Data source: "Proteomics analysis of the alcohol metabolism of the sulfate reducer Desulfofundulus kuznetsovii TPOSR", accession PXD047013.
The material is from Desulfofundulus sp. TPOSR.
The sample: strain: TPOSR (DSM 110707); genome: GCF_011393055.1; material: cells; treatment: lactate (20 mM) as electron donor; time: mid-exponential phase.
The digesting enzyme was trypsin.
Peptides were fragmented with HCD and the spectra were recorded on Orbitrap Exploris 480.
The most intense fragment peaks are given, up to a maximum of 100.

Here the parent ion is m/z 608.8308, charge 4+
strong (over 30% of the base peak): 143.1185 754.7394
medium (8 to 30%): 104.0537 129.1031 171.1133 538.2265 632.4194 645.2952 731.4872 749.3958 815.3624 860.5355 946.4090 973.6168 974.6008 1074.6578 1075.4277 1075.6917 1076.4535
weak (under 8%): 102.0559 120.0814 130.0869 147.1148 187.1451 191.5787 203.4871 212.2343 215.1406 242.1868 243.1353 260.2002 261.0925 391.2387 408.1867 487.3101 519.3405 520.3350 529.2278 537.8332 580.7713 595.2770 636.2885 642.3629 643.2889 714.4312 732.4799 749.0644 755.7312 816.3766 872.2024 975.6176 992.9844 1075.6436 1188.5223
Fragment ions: 147.1148 [y1], 260.2002 [y2], 391.2387 [y3], 519.3405 [y4], 632.4194 [y5], 731.4872 [y6], 860.5355 [y7], 973.6168 [y8], 487.3101 [y8^2+], 1074.6578 [y9], 537.8332 [y9^2+], 754.7394 [y20^3+], 171.1133 [b2], 529.2278 [b6], 129.1031 [y1-H2O], 130.0869 [y1-NH3], 242.1868 [y2-H2O], 143.1185 [a2], 187.1451 [internal LT-CO], 215.1406 [internal LT], 243.1353 [internal EL], 261.0925 [internal ME], 102.0559 [imm E], 104.0537 [imm M]
Best match: AVGGEDRQTAMELTIEVLKMLK
Match confidence: confident, 99%
Molecular formula: C104H182N28O34S2 | Calculated monoisotopic mass: 2431.2815 Da | Precursor error: +5.2 ppm | Explained intensity: 63% | Bonds covered: 11 of 21 | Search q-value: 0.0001 | Neutral mass: 2431.294 Da | Order taken from the database: A1-V2, G3-D6, R7-L13